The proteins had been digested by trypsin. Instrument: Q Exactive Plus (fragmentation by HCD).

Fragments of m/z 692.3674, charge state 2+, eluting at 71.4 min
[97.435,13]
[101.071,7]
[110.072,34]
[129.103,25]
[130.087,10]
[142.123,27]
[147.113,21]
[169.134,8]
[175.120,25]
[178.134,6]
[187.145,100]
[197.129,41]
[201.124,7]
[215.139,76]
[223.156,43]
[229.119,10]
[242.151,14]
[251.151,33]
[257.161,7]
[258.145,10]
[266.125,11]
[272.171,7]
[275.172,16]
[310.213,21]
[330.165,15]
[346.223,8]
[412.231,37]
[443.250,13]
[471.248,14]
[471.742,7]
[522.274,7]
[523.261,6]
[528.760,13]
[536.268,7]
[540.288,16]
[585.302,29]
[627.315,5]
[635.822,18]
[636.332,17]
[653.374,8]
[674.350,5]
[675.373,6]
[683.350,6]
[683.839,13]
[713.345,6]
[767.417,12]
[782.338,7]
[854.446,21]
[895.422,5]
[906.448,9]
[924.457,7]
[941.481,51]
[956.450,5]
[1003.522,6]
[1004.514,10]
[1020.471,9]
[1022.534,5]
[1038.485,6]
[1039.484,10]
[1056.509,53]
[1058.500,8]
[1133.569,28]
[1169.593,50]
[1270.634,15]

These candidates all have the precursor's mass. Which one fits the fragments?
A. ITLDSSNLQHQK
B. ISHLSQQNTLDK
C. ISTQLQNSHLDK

Choose A, ITLDSSNLQHQK.

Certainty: 99%
Identified fragments: {"imm. Q": 101.071, "imm. H": 110.072, "y1-H2O": 129.103, "y1-NH3": 130.087, "y1": 147.113, "a2": 187.145, "b2-H2O": 197.129, "internal-LD-CO": 201.124, "b2": 215.139, "internal-LD": 229.119, "internal-LQ": 242.151, "y2-H2O": 257.161, "y2-NH3": 258.145, "internal-QH": 266.125, "y2": 275.172, "b3-H2O": 310.213, "internal-TLD": 330.165, "y3": 412.231, "b4": 443.250, "y8^2+": 471.248, "y4-NH3": 523.261, "y9^2+": 528.760, "y4": 540.288, "y10^2+": 585.302, "y11-NH3^2+": 627.315, "y11^2+": 635.822, "y5": 653.374, "b7-H2O": 713.345, "y6": 767.417, "y7": 854.446, "y8-NH3": 924.457, "y8": 941.481, "y9-NH3": 1039.484, "y9": 1056.509, "y10": 1169.593, "y11": 1270.634}